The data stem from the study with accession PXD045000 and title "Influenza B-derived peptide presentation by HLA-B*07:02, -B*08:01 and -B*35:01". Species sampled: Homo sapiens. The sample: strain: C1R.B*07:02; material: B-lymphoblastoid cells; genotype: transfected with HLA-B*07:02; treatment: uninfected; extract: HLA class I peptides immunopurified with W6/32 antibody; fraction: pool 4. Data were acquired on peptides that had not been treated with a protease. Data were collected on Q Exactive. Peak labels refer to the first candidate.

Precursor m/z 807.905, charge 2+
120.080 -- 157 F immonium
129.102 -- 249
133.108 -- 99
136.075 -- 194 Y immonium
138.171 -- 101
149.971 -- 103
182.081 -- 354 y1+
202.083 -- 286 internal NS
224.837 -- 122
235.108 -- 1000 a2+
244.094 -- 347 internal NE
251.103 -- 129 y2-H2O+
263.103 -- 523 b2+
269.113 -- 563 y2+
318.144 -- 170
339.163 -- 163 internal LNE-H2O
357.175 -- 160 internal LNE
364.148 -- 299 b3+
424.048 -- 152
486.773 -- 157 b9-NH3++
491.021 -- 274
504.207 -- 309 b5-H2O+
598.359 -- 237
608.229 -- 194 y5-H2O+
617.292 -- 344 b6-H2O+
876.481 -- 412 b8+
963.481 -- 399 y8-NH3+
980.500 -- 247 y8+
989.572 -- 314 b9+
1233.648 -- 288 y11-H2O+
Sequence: DFTGTIKLLNENSY
Conf.: 0.99
Elemental formula: C72H111N17O25
Monoisotopic mass: 1613.7937 Da
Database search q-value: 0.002
Taxon: Homo sapiens
Neutral mass: 1613.795 Da